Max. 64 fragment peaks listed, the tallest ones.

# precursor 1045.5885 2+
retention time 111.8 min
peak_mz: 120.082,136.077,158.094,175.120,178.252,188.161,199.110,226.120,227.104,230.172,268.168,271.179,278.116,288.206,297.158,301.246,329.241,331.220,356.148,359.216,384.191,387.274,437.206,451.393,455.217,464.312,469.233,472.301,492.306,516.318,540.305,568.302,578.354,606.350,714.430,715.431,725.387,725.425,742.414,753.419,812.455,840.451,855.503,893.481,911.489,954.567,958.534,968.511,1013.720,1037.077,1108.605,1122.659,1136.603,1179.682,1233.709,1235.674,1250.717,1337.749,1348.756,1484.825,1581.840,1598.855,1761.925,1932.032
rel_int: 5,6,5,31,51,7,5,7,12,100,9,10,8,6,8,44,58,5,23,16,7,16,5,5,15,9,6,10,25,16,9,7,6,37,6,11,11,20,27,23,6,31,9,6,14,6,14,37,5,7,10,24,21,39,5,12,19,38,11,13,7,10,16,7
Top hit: (tmt)-VYNFSAGPAVLPEEVLR (very strong)
Modifications: a TMT 6/10/11-plex tag on the N-terminus | Molecular formula: C94[13C]4H153N22[15N]O27 | Calculated monoisotopic mass: 2089.1411 Da | Error: +10.2 ppm | Explained intensity: 85% | Protein match: Phosphoserine aminotransferase (serC, B8FWT2) | Position in protein: 4-20 | Protein's organism: Desulfitobacterium hafniense | Order not shown by the fragments: P8-A9, P12-E13
Interpreted peaks: 120.082 imm(F), 136.077 imm(Y), 158.094 y1-NH3, 175.120 y1, 199.110 internal-PE-CO, 226.120 internal-AGP, 227.104 internal-PE, 230.172 whole tag, 268.168 internal-PAV, 271.179 y2-NH3, 278.116 internal-YN, 288.206 y2, 297.158 internal-AGPA, 301.246 a1, 329.241 b1, 356.148 internal-PEE, 387.274 y3, 455.217 internal-PEEV, 464.312 a2, 469.233 internal-LPEE, 492.306 b2, 516.318 y4, 568.302 internal-PEEVL, 578.354 a3, 606.350 b3, 725.387 y6-NH3, 725.425 a4, 742.414 y6, 753.419 b4, 812.455 a5, 840.451 b5, 855.503 y7, 893.481 b6-H2O, 911.489 b6, 954.567 y8, 968.511 b7, 1037.077 precursor-NH3^2, 1108.605 a9, 1122.659 y10, 1136.603 b9, 1179.682 y11, 1235.674 b10, 1250.717 y12, 1337.749 y13, 1348.756 b11, 1484.825 y14, 1581.840 y15-NH3, 1598.855 y15, 1761.925 y16

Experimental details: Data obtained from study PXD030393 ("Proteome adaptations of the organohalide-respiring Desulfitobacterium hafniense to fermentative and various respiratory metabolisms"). In terms of species, the sample is from Desulfitobacterium hafniense DCB-2. Proteins were proteolysed with trypsin. The fragmentation method was HCD, and the measurements were made on Orbitrap Fusion Lumos.